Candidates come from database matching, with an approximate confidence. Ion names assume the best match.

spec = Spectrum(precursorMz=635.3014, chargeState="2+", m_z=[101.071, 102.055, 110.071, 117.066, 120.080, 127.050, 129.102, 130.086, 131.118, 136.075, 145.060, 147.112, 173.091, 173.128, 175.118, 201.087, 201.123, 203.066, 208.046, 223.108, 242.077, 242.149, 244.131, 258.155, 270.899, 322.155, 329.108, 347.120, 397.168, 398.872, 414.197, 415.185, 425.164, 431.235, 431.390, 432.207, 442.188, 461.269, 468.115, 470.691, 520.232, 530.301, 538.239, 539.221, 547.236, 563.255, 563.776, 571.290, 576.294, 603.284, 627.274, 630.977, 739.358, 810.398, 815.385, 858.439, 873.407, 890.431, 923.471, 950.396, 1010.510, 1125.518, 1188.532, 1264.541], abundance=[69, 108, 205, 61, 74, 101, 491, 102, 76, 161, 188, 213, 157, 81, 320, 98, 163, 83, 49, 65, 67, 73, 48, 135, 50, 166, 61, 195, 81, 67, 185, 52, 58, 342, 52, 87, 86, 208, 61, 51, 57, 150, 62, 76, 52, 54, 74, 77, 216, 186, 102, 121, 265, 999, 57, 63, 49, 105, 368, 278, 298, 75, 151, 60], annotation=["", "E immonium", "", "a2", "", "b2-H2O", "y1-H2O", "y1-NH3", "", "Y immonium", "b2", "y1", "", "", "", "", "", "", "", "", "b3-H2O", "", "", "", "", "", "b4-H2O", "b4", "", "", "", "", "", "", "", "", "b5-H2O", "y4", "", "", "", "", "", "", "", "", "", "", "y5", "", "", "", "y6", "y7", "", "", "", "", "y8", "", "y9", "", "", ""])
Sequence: GSDSIAYDKGEK
Certainty: confident
Modifications: none; Calculated mass: 1268.5885 Da; Precursor mass error: -0.2 ppm; Share of listed intensity explained: 47%; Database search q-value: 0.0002; From protein: Alpha-adducin (ADD1, P35611); Protein's organism: Homo sapiens; Precursor neutral mass: 1268.588 Da; Residues the ladder does not order: G1-S2, K9-E11

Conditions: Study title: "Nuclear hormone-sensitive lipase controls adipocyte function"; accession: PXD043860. Sample from Homo sapiens. The proteins underwent trypsin digestion. Acquisition instrument: Q Exactive. Processing: isotope clusters collapsed and converted to charge 1; other peaks left as measured.